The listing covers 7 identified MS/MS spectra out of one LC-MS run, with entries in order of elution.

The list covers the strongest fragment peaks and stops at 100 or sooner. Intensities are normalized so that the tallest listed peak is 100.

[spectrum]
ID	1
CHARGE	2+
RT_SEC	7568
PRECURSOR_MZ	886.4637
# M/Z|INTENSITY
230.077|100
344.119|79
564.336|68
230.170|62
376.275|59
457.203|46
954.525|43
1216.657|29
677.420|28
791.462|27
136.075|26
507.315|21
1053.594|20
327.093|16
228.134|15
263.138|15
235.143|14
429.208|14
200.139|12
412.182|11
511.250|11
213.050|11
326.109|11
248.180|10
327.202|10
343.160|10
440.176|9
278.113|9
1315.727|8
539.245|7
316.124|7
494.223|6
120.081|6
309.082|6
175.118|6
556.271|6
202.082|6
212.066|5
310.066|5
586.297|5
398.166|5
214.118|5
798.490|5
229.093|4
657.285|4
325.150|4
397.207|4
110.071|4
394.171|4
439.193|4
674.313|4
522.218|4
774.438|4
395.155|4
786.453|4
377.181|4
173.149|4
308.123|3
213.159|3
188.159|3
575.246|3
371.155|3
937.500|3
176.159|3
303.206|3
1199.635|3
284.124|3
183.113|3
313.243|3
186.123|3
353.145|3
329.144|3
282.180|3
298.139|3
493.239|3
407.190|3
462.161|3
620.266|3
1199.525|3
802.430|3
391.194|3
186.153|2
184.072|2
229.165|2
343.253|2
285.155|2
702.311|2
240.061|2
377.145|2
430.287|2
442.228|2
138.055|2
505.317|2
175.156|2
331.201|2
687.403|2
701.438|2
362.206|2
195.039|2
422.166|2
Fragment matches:
  376.275 y(1) +K[TMT6plex]
  507.315 y(2) +M
  564.336 y(3) +G
  677.420 y(4) +L
  791.462 y(5) +N
  954.525 y(6) +Y
  1053.594 y(7) +V
  1216.657 y(8) +Y
  1315.727 y(9) +V
  230.077 b(2) +ND
  344.119 b(3) +N
  457.203 b(4) +L
  556.271 b(5) +V
  774.438 y(5)-17
  937.500 y(6)-17
  1199.635 y(8)-17
  212.066 b(2)-18
  213.050 b(2)-17
  326.109 b(3)-18
  327.093 b(3)-17
  439.193 b(4)-18
  440.176 b(4)-17
  539.245 b(5)-17
  702.311 b(6)-17
  202.082 a(2)
  316.124 a(3)
  429.208 a(4)
  200.139 NL-28 internal
  213.159 LV internal
  228.134 NL internal
  235.143 VY-28 internal
  263.138 VY internal
  278.113 YN internal
  285.155 NLG internal
  327.202 NLV internal
  343.160 DNL internal
  362.206 VYV internal
  377.181 VYN internal
  391.194 YNL internal
  442.228 DNLV internal
  136.075 imm Y
  230.170 cleaved tag
Top hit: NDNLVYVYNLGMK[TMT6plex] (confidence 0.99)
Precursor error: -2.8 ppm

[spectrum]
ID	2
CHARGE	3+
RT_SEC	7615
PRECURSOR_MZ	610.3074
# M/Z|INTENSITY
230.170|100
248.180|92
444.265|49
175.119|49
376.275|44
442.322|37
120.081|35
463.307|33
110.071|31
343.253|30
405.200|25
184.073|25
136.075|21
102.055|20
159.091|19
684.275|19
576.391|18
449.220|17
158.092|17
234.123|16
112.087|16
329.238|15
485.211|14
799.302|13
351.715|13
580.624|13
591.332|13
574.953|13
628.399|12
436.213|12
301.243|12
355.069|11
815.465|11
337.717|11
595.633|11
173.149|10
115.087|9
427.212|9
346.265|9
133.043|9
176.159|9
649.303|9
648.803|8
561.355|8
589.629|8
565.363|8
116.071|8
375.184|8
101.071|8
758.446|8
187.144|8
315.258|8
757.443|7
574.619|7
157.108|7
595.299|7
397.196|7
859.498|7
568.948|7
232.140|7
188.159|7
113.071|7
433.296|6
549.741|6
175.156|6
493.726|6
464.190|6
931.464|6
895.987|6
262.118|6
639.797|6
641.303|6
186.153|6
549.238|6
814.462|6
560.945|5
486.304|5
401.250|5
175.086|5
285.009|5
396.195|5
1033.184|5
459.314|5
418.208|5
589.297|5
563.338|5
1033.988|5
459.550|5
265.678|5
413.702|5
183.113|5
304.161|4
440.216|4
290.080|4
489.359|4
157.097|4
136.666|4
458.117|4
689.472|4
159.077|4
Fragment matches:
  175.119 y(1) +R
  304.161 y(2) +E
  464.190 y(3) +C[Carbamidomethyl]
  684.275 y(5) +GY
  799.302 y(6) +D
  343.253 b(1) +[TMT6plex]-L
  442.322 b(2) +V
  628.399 b(3) +W
  757.443 b(4) +E
  814.462 b(5) +G
  157.108 y(1)-18
  158.092 y(1)-17
  315.258 a(1)
  102.055 imm E
  112.087 imm R-17
  133.043 imm C(cam)
  136.075 imm Y
  159.091 imm W
  230.170 cleaved tag
  758.446 b(4) isotope
  815.465 b(5) isotope
Top hit: [TMT6plex]-LVWEGTLDGYC[Carbamidomethyl]ER with an M+2 precursor (confidence 0.90)

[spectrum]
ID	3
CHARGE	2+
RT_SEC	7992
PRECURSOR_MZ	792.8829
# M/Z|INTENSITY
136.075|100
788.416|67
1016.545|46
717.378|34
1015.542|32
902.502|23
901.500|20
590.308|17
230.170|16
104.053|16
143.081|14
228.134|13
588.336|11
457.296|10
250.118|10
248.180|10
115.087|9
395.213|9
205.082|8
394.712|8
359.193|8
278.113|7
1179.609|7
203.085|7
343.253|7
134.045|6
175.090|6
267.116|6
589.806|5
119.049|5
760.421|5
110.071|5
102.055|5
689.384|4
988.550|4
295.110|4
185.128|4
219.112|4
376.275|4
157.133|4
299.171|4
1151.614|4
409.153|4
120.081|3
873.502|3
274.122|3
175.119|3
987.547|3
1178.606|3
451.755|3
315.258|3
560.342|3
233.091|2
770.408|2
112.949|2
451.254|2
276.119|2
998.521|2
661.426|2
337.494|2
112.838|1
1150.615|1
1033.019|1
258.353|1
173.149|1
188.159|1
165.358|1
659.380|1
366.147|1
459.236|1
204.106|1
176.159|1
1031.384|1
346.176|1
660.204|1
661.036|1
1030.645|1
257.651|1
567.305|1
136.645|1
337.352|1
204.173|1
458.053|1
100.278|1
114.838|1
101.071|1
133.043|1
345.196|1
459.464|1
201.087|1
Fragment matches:
  134.045 y(1) +D
  205.082 y(2) +A
  276.119 y(3) +A
  343.253 b(1) +[TMT6plex]-L
  457.296 b(2) +N
  588.336 b(3) +M
  717.378 b(4) +E
  788.416 b(5) +A
  901.500 b(6) +I
  1015.542 b(7) +N
  1178.606 b(8) +Y
  770.408 b(5)-18
  998.521 b(7)-17
  315.258 a(1)
  560.342 a(3)
  689.384 a(4)
  760.421 a(5)
  873.502 a(6)
  987.547 a(7)
  1150.615 a(8)
  115.087 AA-28 internal
  143.081 AA internal
  157.133 AI-28 internal
  175.090 MA-28 internal
  185.128 AI internal
  201.087 EA internal
  203.085 MA internal
  228.134 IN internal
  250.118 NY-28 internal
  267.116 YM-28 internal
  274.122 MAA internal
  278.113 NY internal
  295.110 YM internal
  299.171 AIN internal
  366.147 YMA internal
  409.153 NYM internal
  102.055 imm E
  104.053 imm M
  136.075 imm Y
  230.170 cleaved tag
  902.502 b(6) isotope
Top hit: [TMT6plex]-LNMEAINYMAAD (confidence 0.99)
Precursor error: -0.9 ppm | Peptide ends: one end was not made by the enzyme

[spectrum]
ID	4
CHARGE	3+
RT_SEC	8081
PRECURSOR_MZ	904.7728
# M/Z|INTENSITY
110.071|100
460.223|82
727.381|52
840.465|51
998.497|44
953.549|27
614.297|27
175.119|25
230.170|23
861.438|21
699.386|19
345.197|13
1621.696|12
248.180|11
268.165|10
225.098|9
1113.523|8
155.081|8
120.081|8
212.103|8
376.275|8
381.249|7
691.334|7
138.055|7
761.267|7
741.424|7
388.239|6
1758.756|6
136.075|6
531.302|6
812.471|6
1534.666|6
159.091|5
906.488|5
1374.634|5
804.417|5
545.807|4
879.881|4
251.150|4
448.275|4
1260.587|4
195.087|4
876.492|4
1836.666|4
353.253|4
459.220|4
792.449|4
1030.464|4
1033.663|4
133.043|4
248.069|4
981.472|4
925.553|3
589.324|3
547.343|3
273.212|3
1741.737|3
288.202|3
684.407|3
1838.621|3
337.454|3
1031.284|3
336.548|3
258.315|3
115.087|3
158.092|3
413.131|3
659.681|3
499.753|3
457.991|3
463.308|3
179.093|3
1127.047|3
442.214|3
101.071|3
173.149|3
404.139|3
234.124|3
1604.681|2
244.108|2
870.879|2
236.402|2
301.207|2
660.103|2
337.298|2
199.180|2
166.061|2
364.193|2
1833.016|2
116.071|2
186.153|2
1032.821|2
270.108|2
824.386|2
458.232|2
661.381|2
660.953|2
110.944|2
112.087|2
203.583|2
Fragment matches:
  175.119 y(1) +R
  288.202 y(2) +I
  531.302 y(4) +GW
  691.334 y(5) +C[Carbamidomethyl]
  804.417 y(6) +L
  861.438 y(7) +G
  998.497 y(8) +H
  499.753 y(8)^2+
  1113.523 y(9) +D
  1260.587 y(10) +F
  1374.634 y(11) +N
  1534.666 y(12) +C[Carbamidomethyl]
  1621.696 y(13) +S
  1758.756 y(14) +H
  879.881 y(14)^2+
  345.197 b(1) +[TMT6plex]-D
  460.223 b(2) +D
  614.297 b(4) +PG
  727.381 b(5) +I
  840.465 b(6) +L
  953.549 b(7) +I
  545.807 b(8)^2+ +H
  589.324 b(9)^2+ +S
  158.092 y(1)-17
  981.472 y(8)-17
  1604.681 y(13)-17
  1741.737 y(14)-17
  870.879 y(14)-18^2+
  442.214 b(2)-18
  699.386 a(5)
  812.471 a(6)
  925.553 a(7)
  155.081 PG internal
  195.087 HG internal
  225.098 HS internal
  244.108 GW internal
  248.069 SC[Carbamidomethyl] internal
  251.150 IH internal
  268.165 PGI internal
  270.108 DPG internal
  381.249 PGIL internal
  404.139 C[Carbamidomethyl]GW internal
  110.071 imm H
  112.087 imm R-17
  120.081 imm F
  133.043 imm C(cam)
  159.091 imm W
  230.170 cleaved tag
Top hit: [TMT6plex]-DDPGILIHSC[Carbamidomethyl]NFDHGLC[Carbamidomethyl]GWIR with an M+1 precursor (confidence 0.99)

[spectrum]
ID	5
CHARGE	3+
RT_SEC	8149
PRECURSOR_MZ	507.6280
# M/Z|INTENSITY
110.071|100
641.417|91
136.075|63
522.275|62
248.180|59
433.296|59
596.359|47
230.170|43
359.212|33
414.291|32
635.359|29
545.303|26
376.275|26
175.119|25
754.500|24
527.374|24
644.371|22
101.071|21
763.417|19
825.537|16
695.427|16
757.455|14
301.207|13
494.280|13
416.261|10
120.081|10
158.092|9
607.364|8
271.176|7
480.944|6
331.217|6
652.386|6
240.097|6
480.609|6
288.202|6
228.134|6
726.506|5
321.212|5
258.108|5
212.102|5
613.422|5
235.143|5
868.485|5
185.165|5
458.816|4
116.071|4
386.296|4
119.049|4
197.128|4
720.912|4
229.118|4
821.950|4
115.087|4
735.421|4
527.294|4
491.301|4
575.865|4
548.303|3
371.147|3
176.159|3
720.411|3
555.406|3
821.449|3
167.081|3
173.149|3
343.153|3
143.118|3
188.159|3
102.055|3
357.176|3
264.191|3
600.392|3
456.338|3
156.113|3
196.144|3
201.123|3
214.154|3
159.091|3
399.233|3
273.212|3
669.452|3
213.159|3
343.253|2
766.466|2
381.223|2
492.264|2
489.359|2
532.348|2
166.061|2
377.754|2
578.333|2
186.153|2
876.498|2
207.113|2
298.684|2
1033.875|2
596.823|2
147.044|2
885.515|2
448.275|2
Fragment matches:
  175.119 y(1) +R
  288.202 y(2) +L
  416.261 y(3) +Q
  545.303 y(4) +E
  644.371 y(5) +V
  757.455 y(6) +L
  885.515 y(7) +Q
  359.212 b(1) +[TMT6plex]-E
  522.275 b(2) +Y
  635.359 b(3) +I
  763.417 b(4) +Q
  876.498 b(5) +L
  158.092 y(1)-17
  271.176 y(2)-17
  399.233 y(3)-17
  527.294 y(4)-18
  868.485 y(7)-17
  331.217 a(1)
  494.280 a(2)
  607.364 a(3)
  735.421 a(4)
  357.176 VEQ internal
  101.071 imm Q
  102.055 imm E
  136.075 imm Y
  230.170 cleaved tag
Top hit: [TMT6plex]-EYIQLVEQLR with an M+1 precursor (confidence 0.99)

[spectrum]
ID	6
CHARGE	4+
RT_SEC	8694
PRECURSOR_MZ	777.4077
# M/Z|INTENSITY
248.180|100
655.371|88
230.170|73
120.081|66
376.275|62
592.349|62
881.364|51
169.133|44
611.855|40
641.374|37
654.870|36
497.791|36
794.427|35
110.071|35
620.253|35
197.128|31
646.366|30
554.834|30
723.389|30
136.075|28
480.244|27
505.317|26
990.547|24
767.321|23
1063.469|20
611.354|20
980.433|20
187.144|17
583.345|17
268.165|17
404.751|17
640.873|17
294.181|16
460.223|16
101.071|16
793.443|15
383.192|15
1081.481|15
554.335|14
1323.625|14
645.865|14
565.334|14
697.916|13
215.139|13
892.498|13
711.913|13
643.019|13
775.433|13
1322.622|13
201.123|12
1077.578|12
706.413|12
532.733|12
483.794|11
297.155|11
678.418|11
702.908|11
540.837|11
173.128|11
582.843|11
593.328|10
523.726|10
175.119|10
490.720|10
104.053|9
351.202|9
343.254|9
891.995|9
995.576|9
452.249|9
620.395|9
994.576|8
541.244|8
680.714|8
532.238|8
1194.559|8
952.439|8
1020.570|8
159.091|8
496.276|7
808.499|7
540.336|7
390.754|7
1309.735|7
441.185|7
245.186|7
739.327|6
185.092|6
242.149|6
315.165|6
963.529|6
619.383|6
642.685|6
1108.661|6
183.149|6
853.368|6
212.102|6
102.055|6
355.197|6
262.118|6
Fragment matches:
  376.275 y(1) +K[TMT6plex]
  505.317 y(2) +E
  592.349 y(3) +S
  723.389 y(4) +M
  794.427 y(5) +A
  990.547 y(7) +PV
  1077.578 y(8) +S
  891.995 y(15)^2+
  460.223 b(2) +[TMT6plex]-DD
  620.253 b(3) +C[Carbamidomethyl]
  767.321 b(4) +F
  881.364 b(5) +N
  980.433 b(6) +V
  1081.481 b(7) +T
  1194.559 b(8) +L
  1322.622 b(9) +Q
  1063.469 b(7)-18
  739.327 a(4)
  853.368 a(5)
  952.439 a(6)
  268.165 PVA internal
  294.181 PPV internal
  297.155 NVT-18 internal
  315.165 NVT internal
  351.202 PPVG internal
  355.197 SPVA internal
  383.192 PVGE internal
  480.244 PPVGE internal
  496.276 PVGEL internal
  593.328 PPVGEL internal
  101.071 imm Q
  102.055 imm E
  104.053 imm M
  120.081 imm F
  230.170 cleaved tag
  892.498 y(15)^2+ isotope
  1323.625 b(9) isotope
Top hit: [TMT6plex]-DDC[Carbamidomethyl]FNVTLQPPVGELLSPVAMSEK[TMT6plex] with an M+2 precursor (confidence 0.99)

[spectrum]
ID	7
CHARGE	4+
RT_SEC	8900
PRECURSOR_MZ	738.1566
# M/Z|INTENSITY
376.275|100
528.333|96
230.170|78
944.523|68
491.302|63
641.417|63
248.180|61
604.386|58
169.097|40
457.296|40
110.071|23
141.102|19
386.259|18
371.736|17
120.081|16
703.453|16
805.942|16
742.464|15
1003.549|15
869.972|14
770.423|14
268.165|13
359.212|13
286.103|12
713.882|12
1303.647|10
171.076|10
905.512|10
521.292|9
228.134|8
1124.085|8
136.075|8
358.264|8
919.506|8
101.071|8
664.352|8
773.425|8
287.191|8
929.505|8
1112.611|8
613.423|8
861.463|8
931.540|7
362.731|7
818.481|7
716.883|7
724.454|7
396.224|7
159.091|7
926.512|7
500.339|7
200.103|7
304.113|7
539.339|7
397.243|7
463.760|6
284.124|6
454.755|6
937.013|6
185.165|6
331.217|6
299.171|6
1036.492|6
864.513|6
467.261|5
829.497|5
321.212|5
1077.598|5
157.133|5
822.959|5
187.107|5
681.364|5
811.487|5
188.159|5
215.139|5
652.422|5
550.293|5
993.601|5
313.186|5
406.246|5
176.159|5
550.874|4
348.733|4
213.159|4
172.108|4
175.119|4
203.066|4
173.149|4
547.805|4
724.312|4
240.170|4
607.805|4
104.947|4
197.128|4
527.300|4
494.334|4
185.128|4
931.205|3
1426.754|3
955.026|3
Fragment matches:
  376.275 y(1) +K[TMT6plex]
  491.302 y(2) +D
  604.386 y(3) +L
  703.453 y(4) +V
  818.481 y(5) +D
  905.512 y(6) +S
  1077.598 y(8) +TA
  607.805 y(9)^2+ +D[Cation:Na]
  664.352 y(10)^2+ +L
  1426.754 y(11) +V
  713.882 y(11)^2+
  770.423 y(12)^2+ +I
  805.942 y(13)^2+ +A
  869.972 y(14)^2+ +Q
  919.506 y(15)^2+ +V
  955.026 y(16)^2+ +A
  1003.549 y(17)^2+ +P
  287.191 b(1) +[TMT6plex]-G
  386.259 b(2) +V
  457.296 b(3) +A
  528.333 b(4) +A
  641.417 b(5) +L
  742.464 b(6) +T
  829.497 b(7) +S
  944.523 b(8) +D
  1112.611 b(10) +PA
  861.463 y(14)-17^2+
  724.454 b(6)-18
  811.487 b(7)-18
  926.512 b(8)-18
  358.264 a(2)
  500.339 a(4)
  613.423 a(5)
  141.102 PA-28 internal
  157.133 AL-28 internal
  169.097 PA internal
  172.108 QA-28 internal
  185.128 AL internal
  185.165 IV-28 internal
  197.128 LT-18 internal
  200.103 QA internal
  203.066 SD internal
  213.159 IV internal
  215.139 LT internal
  228.134 VQ internal
  268.165 PAV internal
  284.124 DPA internal
  286.103 TSD-18 internal
  299.171 AVQ internal
  304.113 TSD internal
  313.186 QAI internal
  396.224 PAVQ internal
  467.261 PAVQA internal
  101.071 imm Q
  230.170 cleaved tag
Top hit: [TMT6plex]-GVAALTSDPAVQAIVLDTASDVLDK[TMT6plex] plus a sodium ion in place of a proton (+21.982 Da), site not determined (confidence 0.90)

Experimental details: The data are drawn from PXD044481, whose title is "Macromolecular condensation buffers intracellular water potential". Species: Mus musculus. Sample conditions: material: primary lung fibroblasts; tmt channels: control, hypoosmotic, hyperosmotic, low temperature, high temperature (duplicates) mixed in one run. Peptides were produced with trypsin as the protease. Spectra were recorded on Q Exactive using HCD fragmentation.